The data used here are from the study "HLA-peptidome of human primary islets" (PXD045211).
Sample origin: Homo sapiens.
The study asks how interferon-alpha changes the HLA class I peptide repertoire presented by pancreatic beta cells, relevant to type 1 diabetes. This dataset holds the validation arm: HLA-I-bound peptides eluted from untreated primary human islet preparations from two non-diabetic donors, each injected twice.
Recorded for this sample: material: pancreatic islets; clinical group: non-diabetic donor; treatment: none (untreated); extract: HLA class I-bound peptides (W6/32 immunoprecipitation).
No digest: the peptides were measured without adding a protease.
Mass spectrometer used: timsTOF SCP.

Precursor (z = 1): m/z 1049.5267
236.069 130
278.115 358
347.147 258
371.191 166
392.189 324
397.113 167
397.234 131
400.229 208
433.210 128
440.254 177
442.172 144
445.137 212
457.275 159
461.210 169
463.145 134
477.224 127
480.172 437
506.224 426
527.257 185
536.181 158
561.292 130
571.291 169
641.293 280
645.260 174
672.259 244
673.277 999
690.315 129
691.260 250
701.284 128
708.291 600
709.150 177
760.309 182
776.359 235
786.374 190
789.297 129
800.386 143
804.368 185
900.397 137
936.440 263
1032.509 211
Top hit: DIYNSDPLI (confidence 99%)
Chemical formula: C47H72N10O17 | Bond coverage: 4 of 8 | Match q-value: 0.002 | Source protein: Monoglyceride lipase (MGLL, Q99685) | Protein positions: 192-200 | Order taken from the database: D1-Y3, P7-I9
Assignments:
457.275 y4
392.189 b3 +DIY
506.224 b4 +N
708.291 b6 +SD
641.293 y6-NH3
804.368 y7-NH3
691.260 b6-NH3
900.397 b8-H2O
1032.509 parent-NH3
480.172 YNSD internal